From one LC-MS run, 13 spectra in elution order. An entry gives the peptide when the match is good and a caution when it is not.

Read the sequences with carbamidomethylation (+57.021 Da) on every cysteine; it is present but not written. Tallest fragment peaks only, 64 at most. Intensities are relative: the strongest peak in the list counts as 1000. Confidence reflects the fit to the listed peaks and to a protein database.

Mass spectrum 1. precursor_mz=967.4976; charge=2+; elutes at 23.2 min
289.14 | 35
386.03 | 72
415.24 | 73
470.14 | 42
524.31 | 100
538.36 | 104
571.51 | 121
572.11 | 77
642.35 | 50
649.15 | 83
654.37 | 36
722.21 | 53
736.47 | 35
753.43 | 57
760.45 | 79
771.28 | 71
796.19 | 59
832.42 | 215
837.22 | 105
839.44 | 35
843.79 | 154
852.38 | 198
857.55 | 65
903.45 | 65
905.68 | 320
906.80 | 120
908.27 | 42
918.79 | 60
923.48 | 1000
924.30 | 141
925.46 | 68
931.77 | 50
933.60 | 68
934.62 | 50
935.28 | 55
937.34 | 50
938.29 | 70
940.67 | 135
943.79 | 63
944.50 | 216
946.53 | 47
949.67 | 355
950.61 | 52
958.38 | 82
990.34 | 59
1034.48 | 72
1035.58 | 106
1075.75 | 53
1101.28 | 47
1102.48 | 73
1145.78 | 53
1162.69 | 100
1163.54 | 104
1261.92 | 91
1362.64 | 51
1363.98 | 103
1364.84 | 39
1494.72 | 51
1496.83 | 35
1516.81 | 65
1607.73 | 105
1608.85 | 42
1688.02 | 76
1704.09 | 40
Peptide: TKPIMTVQTTAETNQNR selected as M+1
Confidence in the match: 99%
Bonds covered: 9 of 16
Interpreted peaks: y2+ = 289.14; b5+ = 571.51; b6-H2O+ = 654.37; b7-H2O+ = 753.43; y7+ = 832.42; y15-H2O++ = 843.79; y15++ = 852.38; y8+ = 933.60; y8+ iso1 = 934.62; prec-H2O++ = 958.38; y9+ = 1034.48; y10-NH3+ = 1145.78; y10+ = 1162.69; y11+ = 1261.92; y12+ = 1362.64; b14+ = 1516.81; y15+ = 1704.09

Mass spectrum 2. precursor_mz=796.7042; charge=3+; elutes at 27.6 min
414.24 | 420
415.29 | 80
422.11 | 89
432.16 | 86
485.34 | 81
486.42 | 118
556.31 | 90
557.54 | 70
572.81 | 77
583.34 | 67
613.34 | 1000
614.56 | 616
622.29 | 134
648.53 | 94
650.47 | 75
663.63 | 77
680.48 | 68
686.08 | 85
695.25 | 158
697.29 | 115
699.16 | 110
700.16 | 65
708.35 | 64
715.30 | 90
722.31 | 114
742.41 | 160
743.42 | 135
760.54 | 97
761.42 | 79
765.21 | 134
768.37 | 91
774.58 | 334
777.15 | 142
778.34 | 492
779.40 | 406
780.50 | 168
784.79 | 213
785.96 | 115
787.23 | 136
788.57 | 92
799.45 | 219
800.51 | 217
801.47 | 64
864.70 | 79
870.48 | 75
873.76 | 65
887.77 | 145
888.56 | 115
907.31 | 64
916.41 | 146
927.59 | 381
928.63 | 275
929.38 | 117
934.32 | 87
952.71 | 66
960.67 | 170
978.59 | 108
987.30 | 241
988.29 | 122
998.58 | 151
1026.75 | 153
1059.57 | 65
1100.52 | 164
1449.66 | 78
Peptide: TSFGGGAEVSHDDQ[+0.9840]AGAGEGAAPVAK selected as M+1
Confidence in the match: 70%
Next best: TSFGGGAEVSHDDQAGAGEGAAPVAK selected as M+2 (prob. 20%)
Interpreted peaks for the leading candidate: y4+ = 414.24; y4+ iso1 = 415.29; b5-H2O+ = 432.16; y5+ = 485.34; y6+ = 556.31; y7+ = 613.34; b14++ = 695.25; y8+ = 742.41; a9+ = 778.34; y9+ = 799.45; y10+ = 870.48; b19++ = 887.77; b20-H2O++ = 907.31; b20++ = 916.41; y11+ = 927.59; y11+ iso1 = 928.63; b22-H2O++ = 978.59; b22++ = 987.30; y12+ = 998.58; y23++ = 1026.75

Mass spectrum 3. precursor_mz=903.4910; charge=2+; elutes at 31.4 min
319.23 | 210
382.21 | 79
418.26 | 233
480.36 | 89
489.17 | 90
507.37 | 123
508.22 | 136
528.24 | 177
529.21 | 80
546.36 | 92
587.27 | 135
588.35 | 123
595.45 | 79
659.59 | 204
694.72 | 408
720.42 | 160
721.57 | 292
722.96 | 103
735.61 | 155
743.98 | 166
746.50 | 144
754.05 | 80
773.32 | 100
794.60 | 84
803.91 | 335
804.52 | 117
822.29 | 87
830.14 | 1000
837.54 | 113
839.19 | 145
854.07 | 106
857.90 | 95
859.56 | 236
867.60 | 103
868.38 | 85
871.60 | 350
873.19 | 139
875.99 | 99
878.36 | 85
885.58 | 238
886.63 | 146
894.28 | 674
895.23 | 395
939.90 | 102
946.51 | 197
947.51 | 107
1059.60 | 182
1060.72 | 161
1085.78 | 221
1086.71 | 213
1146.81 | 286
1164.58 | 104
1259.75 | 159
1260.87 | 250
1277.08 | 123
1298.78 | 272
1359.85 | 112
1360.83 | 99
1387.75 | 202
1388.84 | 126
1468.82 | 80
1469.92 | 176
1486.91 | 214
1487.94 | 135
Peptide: GAAHGLGRPELSLQVGDK selected as M+1
Confidence in the match: 99%
Bonds covered: 10 of 17
Interpreted peaks: y3+ or b4-H2O+ = 319.23; y4+ = 418.26; b6+ = 507.37; y5+ or b7-H2O+ = 546.36; b14++ = 694.72; b8+ = 720.42; b15++ = 743.98; y7+ = 746.50; y15++ = 803.91; b17++ or y16-H2O++ = 830.14; y16++ = 839.19; y8+ = 859.56; prec-H2O++ = 894.28; b10+ = 946.51; b10+ iso1 = 947.51; b11+ = 1059.60; y10+ = 1085.78; b12+ = 1146.81; b13+ = 1259.75; y12+ = 1298.78; a14+ = 1359.85; b14+ = 1387.75; b14+ iso1 = 1388.84; y14+ or b15-H2O+ = 1468.82; b15-NH3+ = 1469.92; b15+ = 1486.91; b15+ iso1 = 1487.94

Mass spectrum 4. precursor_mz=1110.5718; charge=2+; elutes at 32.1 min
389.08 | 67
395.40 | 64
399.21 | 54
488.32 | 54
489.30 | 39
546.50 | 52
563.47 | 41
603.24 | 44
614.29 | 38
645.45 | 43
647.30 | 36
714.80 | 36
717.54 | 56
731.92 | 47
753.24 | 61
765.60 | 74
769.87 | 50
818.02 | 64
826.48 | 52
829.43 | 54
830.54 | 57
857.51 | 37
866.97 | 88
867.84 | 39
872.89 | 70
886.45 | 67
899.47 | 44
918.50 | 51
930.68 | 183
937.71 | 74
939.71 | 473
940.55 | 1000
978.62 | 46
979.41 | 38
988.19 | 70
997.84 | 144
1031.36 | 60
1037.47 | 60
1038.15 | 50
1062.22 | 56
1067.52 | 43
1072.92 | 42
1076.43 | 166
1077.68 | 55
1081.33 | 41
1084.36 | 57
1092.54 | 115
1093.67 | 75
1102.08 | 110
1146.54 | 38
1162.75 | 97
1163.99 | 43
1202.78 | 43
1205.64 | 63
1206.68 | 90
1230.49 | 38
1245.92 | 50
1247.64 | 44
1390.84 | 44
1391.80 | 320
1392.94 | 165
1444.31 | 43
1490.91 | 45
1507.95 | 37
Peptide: ILDPQYVGKEHYETATQ[+0.9840]VK
Confidence in the match: 85%
Bonds covered: 8 of 18
Interpreted peaks: b7+ = 829.43; b8+ = 886.45; y16++ = 939.71; y8+ = 940.55; y17++ = 997.84; y9+ = 1077.68; y10+ = 1206.68; y12+ = 1391.80; y12+ iso1 = 1392.94; y13+ = 1490.91

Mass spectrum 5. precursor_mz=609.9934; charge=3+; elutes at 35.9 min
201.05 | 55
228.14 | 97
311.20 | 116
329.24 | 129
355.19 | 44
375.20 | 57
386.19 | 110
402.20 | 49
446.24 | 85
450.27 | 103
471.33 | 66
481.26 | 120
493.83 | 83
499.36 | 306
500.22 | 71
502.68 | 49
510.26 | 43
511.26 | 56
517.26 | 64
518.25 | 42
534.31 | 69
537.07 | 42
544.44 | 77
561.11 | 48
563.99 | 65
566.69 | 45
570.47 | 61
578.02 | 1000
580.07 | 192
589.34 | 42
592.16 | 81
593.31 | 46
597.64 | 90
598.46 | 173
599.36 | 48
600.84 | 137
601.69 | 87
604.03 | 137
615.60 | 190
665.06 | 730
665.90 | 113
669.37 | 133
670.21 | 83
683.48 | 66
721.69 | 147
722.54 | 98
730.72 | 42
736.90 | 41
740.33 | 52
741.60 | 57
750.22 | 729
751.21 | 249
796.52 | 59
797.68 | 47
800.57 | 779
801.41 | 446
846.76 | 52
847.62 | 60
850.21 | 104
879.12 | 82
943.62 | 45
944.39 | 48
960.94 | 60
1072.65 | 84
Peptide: AGVTGIVAATSGSHTDALAK selected as M+1
Confidence in the match: 99%
Bonds covered: 12 of 19
Interpreted peaks: b3+ = 228.14; b4-H2O+ = 311.20; b4+ = 329.24; b5+ = 386.19; y4+ = 402.20; y9++ = 450.27; a6+ = 471.33; b6-H2O+ = 481.26; b6+ = 499.36; b6+ iso1 = 500.22; y5+ = 517.26; y11++ = 544.44; y12++ = 580.07; b7+ = 598.46; b7+ iso1 = 599.36; prec-H2O+++ = 604.03; y13++ = 615.60; y14++ = 665.06; b8+ = 669.37; y15++ = 721.69; y16++ = 750.22; b18-H2O++ = 796.52; y17++ = 800.57; y18++ = 850.21; b13+ = 1072.65

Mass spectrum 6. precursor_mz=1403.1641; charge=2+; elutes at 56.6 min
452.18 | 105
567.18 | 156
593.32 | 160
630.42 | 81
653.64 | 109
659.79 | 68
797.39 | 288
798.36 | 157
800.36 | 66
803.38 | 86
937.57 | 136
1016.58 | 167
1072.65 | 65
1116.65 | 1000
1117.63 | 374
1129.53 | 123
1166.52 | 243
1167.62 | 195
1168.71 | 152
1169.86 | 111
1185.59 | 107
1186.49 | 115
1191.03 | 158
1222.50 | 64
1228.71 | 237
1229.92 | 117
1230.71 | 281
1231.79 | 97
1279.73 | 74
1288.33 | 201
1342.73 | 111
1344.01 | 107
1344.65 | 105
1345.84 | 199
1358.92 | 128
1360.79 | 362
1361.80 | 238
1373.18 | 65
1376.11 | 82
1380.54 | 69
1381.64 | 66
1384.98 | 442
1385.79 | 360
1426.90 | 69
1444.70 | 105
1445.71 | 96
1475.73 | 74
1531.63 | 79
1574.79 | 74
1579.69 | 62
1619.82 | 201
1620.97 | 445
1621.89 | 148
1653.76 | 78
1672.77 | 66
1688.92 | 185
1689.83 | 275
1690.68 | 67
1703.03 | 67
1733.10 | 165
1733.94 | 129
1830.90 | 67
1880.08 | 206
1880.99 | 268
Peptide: DDDKHADKFIGSDEDWQTATQILR selected as M+1
Confidence in the match: 98%
Bonds covered: 9 of 23
Interpreted peaks: b5-H2O+ = 593.32; y5+ = 630.42; b7+ = 797.39; b7+ iso1 = 798.36; b9+ = 1072.65; y9+ = 1116.65; y9+ iso1 = 1117.63; y20++ = 1166.52; b10+ = 1185.59; y11-H2O+ = 1342.73; y11+ = 1360.79; y11+ iso1 = 1361.80; b13-H2O+ = 1426.90; b13+ = 1444.70; b13+ iso1 = 1445.71; y12+ = 1475.73; y14+ = 1619.82; b15+ = 1688.92; y15+ = 1733.10; y15+ iso1 = 1733.94; y16+ = 1880.08; y16+ iso1 = 1880.99

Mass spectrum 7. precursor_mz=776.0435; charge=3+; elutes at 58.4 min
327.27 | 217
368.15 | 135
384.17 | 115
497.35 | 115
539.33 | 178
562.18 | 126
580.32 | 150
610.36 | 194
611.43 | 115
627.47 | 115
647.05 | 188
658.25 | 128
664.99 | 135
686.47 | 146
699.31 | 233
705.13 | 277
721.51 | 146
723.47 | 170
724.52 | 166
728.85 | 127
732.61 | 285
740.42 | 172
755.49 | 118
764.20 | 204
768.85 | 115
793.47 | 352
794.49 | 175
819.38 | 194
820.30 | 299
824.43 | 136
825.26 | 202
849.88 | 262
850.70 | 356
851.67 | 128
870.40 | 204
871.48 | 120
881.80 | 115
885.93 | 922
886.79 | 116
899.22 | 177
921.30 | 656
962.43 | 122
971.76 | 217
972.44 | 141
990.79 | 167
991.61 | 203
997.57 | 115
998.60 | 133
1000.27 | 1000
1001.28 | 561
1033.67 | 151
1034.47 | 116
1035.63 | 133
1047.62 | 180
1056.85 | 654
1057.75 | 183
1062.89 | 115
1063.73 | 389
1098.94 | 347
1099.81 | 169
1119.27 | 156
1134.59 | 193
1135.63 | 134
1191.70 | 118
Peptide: VNIGTAALEQPEWCAEMIHR selected as M+1
Confidence in the match: 85%
Bonds covered: 8 of 19
Interpreted peaks: b3+ = 327.27; b4+ = 384.17; b7-NH3+ = 610.36; b7+ = 627.47; y10++ = 664.99; b8-NH3+ = 723.47; y11++ = 728.85; b8+ = 740.42; y12++ = 793.47; y13++ = 849.88; y15++ = 921.30; y16++ = 971.76; b10+ = 997.57; y17++ = 1000.27; y18++ = 1056.85

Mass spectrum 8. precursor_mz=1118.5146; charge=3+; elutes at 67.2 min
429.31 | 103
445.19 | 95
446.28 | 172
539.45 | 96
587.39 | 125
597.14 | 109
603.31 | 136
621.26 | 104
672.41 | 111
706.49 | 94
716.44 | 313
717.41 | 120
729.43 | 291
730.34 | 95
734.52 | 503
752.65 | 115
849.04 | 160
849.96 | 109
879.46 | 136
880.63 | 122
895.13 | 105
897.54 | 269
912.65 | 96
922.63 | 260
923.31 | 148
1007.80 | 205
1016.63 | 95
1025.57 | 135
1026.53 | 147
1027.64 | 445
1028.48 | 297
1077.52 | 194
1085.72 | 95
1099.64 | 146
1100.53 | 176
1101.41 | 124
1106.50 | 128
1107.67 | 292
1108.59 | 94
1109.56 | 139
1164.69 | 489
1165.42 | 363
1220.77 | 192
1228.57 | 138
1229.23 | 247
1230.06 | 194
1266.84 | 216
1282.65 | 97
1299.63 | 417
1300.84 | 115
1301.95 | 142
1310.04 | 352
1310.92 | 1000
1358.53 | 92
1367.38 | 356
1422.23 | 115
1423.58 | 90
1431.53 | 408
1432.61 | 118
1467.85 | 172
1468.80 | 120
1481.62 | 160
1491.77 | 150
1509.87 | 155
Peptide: GTSFVEIYQNCPIFNDGAFDGYKGPEAAER selected as M+1
Confidence in the match: 95%
Bonds covered: 15 of 29
Interpreted peaks: y4-NH3+ or y8++ = 429.31; y4+ = 446.28; y10++ = 539.45; b6-H2O+ = 603.31; b6+ = 621.26; y6+ = 672.41; b7-H2O+ = 716.44; b7-H2O+ iso1 = 717.41; y7+ = 729.43; y7+ iso1 = 730.34; b7+ or y14++ = 734.52; y16++ = 849.04; b8-H2O+ = 879.46; b8+ = 897.54; y17++ = 922.63; b18++ = 1007.80; b9+ = 1025.57; y19++ = 1027.64; y10+ = 1077.52; y20++ = 1107.67; y21++ = 1164.69; y22++ = 1228.57; b11-NH3+ = 1282.65; b11+ = 1299.63; y23++ = 1310.04; y25++ = 1431.53; y14+ = 1467.85; y14+ iso1 = 1468.80; b13-H2O+ = 1491.77; b13+ = 1509.87

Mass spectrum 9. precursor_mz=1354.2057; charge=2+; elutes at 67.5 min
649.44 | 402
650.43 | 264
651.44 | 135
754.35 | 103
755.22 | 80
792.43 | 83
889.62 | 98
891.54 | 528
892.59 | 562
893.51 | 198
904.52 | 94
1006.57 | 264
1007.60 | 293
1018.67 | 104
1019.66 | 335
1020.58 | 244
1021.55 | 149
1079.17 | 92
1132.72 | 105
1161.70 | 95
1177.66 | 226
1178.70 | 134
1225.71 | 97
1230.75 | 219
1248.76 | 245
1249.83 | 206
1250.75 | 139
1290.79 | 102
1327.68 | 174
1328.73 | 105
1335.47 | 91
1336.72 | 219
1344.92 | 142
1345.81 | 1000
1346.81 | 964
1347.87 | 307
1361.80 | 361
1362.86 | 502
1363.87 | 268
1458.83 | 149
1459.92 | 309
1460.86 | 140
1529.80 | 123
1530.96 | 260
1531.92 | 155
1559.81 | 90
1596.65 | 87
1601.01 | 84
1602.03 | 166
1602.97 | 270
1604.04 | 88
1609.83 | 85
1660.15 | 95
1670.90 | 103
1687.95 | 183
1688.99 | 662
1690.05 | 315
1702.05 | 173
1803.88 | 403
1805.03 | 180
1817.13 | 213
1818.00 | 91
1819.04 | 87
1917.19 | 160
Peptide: HKPDAELIDSAAIPLEDLEPLYTR selected as M+1
Confidence in the match: 90%
Bonds covered: 9 of 23
Interpreted peaks: y5+ = 649.44; y7+ = 891.54; b8+ = 904.52; y8+ = 1006.57; b9+ = 1019.66; b9+ iso1 = 1020.58; b11+ = 1177.66; b11+ iso1 = 1178.70; y10-H2O+ or b12-H2O+ = 1230.75; y10+ = 1248.76; y10+ iso1 = 1249.83; y11-H2O+ = 1327.68; prec-H2O++ = 1344.92; y11+ = 1345.81; y11+ iso1 = 1346.81; b13+ = 1361.80; y12+ or b14+ = 1458.83; y13+ = 1529.80; y14+ = 1601.01; y15-NH3+ = 1670.90; y15+ = 1687.95

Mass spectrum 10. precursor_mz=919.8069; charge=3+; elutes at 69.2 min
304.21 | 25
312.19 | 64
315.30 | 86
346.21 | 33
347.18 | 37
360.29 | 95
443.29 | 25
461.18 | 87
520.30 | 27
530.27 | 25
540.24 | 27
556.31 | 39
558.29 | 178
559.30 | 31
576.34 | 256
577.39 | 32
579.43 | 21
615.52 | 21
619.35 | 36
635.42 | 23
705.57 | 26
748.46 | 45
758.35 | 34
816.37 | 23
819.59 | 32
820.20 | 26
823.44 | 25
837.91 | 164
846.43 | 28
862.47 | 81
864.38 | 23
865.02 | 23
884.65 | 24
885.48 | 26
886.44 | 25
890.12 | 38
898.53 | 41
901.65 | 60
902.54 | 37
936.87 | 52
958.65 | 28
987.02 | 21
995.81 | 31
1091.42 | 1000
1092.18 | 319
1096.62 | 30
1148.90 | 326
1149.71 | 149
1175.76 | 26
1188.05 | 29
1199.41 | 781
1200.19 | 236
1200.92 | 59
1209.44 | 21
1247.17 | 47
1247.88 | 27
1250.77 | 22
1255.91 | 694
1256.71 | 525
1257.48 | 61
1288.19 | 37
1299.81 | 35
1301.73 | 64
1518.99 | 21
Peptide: FVITDPLVNELTLDHDSVEVTASGGK selected as M+1
Confidence in the match: 60%
Next best: FVITDPLVN[+0.9840]ELTLDHDSVEVTASGGK (prob. 30%)
Interpreted peaks for the leading candidate: b3+ = 360.29; b4+ = 461.18; y6+ = 520.30; b5-H2O+ = 558.29; b5-H2O+ iso1 = 559.30; b5+ = 576.34; b5+ iso1 = 577.39; y7+ = 619.35; y8+ = 748.46; y24+++ = 837.91; b8+ = 885.48; y21++ = 1091.42; y22++ = 1148.90; y23++ = 1199.41; y24++ = 1255.91; y13+ = 1301.73

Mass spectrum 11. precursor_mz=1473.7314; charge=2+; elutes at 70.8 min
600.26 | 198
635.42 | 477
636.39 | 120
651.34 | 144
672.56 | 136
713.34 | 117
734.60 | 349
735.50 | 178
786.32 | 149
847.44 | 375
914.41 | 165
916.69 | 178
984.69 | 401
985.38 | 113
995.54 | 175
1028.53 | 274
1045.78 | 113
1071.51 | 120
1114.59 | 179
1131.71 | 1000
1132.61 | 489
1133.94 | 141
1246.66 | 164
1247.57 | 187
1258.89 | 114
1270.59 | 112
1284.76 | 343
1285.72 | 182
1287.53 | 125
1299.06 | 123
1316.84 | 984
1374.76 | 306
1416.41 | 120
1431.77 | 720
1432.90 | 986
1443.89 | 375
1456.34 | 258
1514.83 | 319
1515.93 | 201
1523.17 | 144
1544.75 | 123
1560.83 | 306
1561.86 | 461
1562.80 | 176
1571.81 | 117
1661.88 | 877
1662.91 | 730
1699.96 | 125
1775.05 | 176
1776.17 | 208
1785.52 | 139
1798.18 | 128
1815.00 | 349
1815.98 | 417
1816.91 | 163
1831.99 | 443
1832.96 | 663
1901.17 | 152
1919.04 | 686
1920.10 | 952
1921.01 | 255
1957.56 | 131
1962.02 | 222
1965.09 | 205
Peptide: WKPMIEEISGLTEGQDFHLVFSPER selected as M+1
Confidence in the match: 98%
Bonds covered: 14 of 24
Interpreted peaks: y5+ = 635.42; y5+ iso1 = 636.39; y6+ = 734.60; y6+ iso1 = 735.50; y7+ = 847.44; b7+ = 914.41; y16++ = 916.69; y8+ = 984.69; b9+ = 1114.59; y9+ = 1131.71; y9+ iso1 = 1132.61; y10+ = 1246.66; y22-H2O++ = 1258.89; b11+ = 1284.76; b11+ iso1 = 1285.72; y11+ = 1374.76; y12+ = 1431.77; b13+ = 1514.83; b13+ iso1 = 1515.93; y13+ = 1560.83; b14+ = 1571.81; y14+ = 1661.88; y14+ iso1 = 1662.91; b15+ = 1699.96; y15+ = 1775.05; y15+ iso1 = 1776.17; b16+ = 1815.00; b16+ iso1 = 1815.98; y16+ = 1831.99; y17+ = 1919.04; y17+ iso1 = 1920.10; b17+ = 1962.02

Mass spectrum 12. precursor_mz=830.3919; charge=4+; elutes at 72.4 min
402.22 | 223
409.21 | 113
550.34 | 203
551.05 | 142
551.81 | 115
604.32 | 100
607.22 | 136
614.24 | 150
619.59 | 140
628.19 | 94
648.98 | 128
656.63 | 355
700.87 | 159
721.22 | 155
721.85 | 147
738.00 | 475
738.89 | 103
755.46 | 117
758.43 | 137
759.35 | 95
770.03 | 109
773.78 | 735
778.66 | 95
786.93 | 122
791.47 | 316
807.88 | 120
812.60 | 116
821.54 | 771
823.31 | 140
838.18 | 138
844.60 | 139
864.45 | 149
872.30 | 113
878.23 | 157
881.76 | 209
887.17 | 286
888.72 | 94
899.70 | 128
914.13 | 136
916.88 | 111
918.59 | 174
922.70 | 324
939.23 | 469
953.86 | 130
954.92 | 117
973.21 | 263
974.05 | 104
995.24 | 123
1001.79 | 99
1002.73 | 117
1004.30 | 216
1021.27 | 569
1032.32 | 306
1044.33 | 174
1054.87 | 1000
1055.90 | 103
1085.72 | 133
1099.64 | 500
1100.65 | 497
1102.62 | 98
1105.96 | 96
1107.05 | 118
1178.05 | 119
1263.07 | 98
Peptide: GVTGSGYEGHYFWDSEAYVIPMLTFTHPR selected as M+1
Confidence in the match: 99%
Bonds covered: 14 of 28
Interpreted peaks: b5+ = 402.22; y3+ = 409.21; y9++ = 550.34; b7-H2O+ = 604.32; y11++ = 656.63; y6+ = 758.43; b14-H2O++ = 770.03; y13++ = 773.78; y14++ = 838.18; y15++ = 881.76; b16++ = 887.17; y22+++ = 899.70; b17++ = 922.70; y16++ = 939.23; b18++ = 1004.30; y26+++ = 1021.27; y17++ = 1032.32; y27+++ = 1054.87; y9+ = 1099.64

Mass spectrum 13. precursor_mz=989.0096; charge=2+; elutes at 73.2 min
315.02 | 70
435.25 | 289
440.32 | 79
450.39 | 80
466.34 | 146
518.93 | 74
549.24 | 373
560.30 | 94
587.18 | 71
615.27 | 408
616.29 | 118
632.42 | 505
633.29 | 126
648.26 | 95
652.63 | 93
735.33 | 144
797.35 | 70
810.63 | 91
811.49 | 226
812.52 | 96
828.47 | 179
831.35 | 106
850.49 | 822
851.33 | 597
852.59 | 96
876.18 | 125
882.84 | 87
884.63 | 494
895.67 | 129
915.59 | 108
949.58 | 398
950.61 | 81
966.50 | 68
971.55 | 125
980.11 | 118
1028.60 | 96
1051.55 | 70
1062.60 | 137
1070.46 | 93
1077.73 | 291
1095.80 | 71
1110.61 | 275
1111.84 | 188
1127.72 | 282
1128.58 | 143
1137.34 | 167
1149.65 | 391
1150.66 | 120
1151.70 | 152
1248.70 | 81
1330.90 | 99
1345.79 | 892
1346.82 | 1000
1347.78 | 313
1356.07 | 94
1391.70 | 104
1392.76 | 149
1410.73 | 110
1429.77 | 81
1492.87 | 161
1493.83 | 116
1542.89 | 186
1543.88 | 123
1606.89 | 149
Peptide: DLAANFPVSLVN[+0.9840]SVNPYR
Confidence in the match: 98%
Bonds covered: 11 of 17
Interpreted peaks: y3+ = 435.25; y4+ = 549.24; b6-NH3+ = 615.27; b6-NH3+ iso1 = 616.29; b6+ = 632.42; b6+ iso1 = 633.29; y6+ = 735.33; b8-H2O+ = 810.63; b8-NH3+ = 811.49; b8-NH3+ iso1 = 812.52; b8+ = 828.47; y7+ = 850.49; b9+ = 915.59; y8+ = 949.58; y8+ iso1 = 950.61; prec-H2O++ = 980.11; b10+ = 1028.60; y9+ = 1062.60; b11-NH3+ = 1110.61; b11+ = 1127.72; b11+ iso1 = 1128.58; y10+ = 1149.65; y10+ iso1 = 1150.66; y11+ = 1248.70; y12+ = 1345.79; b14-H2O+ = 1410.73; y13+ = 1492.87; y13+ iso1 = 1493.83; b15+ = 1542.89; b15+ iso1 = 1543.88; y14+ = 1606.89

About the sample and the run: The sample was sourced from Cutibacterium granulosum DSM 20700. The sample was digested using trypsin. Fragment spectra were generated by CID and measured on Orbitrap Fusion Lumos. Low-resolution MS/MS; allow 0.5 m/z on fragment masses.